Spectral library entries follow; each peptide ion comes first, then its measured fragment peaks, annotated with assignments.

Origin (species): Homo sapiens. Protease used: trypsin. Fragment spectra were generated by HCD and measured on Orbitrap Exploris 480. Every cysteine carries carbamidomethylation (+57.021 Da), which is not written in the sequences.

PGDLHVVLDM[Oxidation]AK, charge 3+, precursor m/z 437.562
110.071 81 "imm H";
120.080 51;
129.102 100 "y_1-H2O";
130.085 43 "y_1-NH3";
136.075 15;
147.112 84 "y_1";
155.080 7 "b_2";
162.102 9;
171.076 10;
171.112 13;
171.149 9;
173.128 10;
175.119 22;
189.087 8;
201.124 13 "y_2-NH3";
218.150 11 "y_2";
219.149 13;
246.630 42;
251.150 8;
260.628 58 "b_5²⁺";
261.971 28;
263.067 7;
270.108 28 "b_3";
296.163 9;
301.185 12 "y_3-CH4SO";
310.163 19 "b_6²⁺";
314.691 20;
322.186 10;
355.194 21 "a_4";
359.700 7 "b_7²⁺";
365.183 10 "y_3";
366.178 9 "internal DLH";
383.191 13 "b_4";
395.203 10;
416.215 13 "y_4-CH4SO";
419.066 11;
420.050 13;
423.197 15 "internal GDLH";
432.749 11;
444.292 14;
472.324 8;
473.750 10 "b_9²⁺";
474.259 7;
480.210 11 "y_4";
492.254 16 "a_5";
494.270 8;
520.248 47 "b_5";
522.264 12;
529.294 21 "y_5-CH4SO";
531.324 20;
575.314 13;
593.296 21 "y_5";
603.343 7;
607.820 7;
619.316 6 "b_6";
621.335 7;
628.370 63;
692.365 24 "y_6";
718.378 8 "b_7";
727.430 17 "y_7-CH4SO";
759.440 9;
775.392 17;
776.389 29;
791.430 10 "y_7"
Est. probability: 0.99

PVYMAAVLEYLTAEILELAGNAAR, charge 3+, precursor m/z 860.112
120.080 23;
136.075 68 "imm Y";
137.844 7;
163.267 10;
169.133 25 "a_2";
175.118 30 "y_1";
197.128 36 "b_2";
215.138 14 "internal LT";
243.133 15 "internal LE";
246.156 9 "y_2";
302.133 12 "internal TAE";
317.190 11 "y_3";
360.188 39 "b_3";
366.150 11;
431.231 20 "y_4";
488.254 100 "y_5";
489.249 19;
491.229 23 "b_4";
534.267 8 "a_5";
544.271 9;
559.287 70 "y_6";
562.269 31 "b_5";
569.288 24;
578.277 9;
625.831 10;
633.306 47 "b_6";
667.344 21;
667.846 28;
672.374 51 "y_7";
676.348 15;
702.863 31;
719.385 9;
732.374 49 "b_7";
801.418 71 "y_8";
845.453 23 "b_8";
847.459 9;
914.498 80 "y_9";
974.498 50 "b_9";
1027.578 21 "y_10";
1137.560 22 "b_10";
1156.624 33 "y_11";
1227.649 19 "y_12";
1228.685 17;
1250.663 10 "b_11";
1328.718 22 "y_13";
1330.681 8;
1333.697 9 "b_12-H2O";
1606.924 9;
2073.125 9 "b_19-H2O"
Est. probability: 0.90

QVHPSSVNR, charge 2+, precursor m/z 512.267
110.071 60 "imm H";
110.080 3;
112.086 2 "imm R-NH3";
129.065 2;
129.102 17;
130.086 5;
136.075 5;
138.066 3;
147.112 8;
155.080 4;
155.118 3;
159.076 2;
166.060 7;
169.060 3;
170.112 2;
170.243 2;
170.264 2;
173.091 3;
173.127 15;
175.118 14 "y_1";
182.127 11;
183.112 7;
185.091 3 "internal PS";
186.086 3;
200.138 6 "a_2";
201.086 3;
201.122 3;
210.123 12 "b_2-H2O";
216.098 2;
235.118 34 "internal HP";
237.134 3 "internal VH";
240.132 2;
257.126 2;
265.129 5;
272.128 2;
272.172 2;
278.153 5;
289.157 2 "y_2";
302.162 2;
320.170 7;
330.173 7 "y_6²⁺";
347.183 9 "b_3-H2O";
348.164 10 "b_3-NH3";
365.189 9 "b_3";
366.157 3;
384.165 2;
389.699 16 "y_7-H2O²⁺";
398.704 14 "y_7²⁺";
415.210 7;
452.602 2;
475.260 3 "y_4";
494.256 3;
503.264 10 "precursor-H2O²⁺";
503.756 14 "precursor-NH3²⁺";
562.292 7 "y_5";
620.305 2;
622.287 2;
641.336 5 "y_6-H2O";
642.312 8 "y_6-NH3";
659.343 100 "y_6";
751.369 2;
796.398 20 "y_7";
821.389 3;
822.395 5
Est. probability: 0.99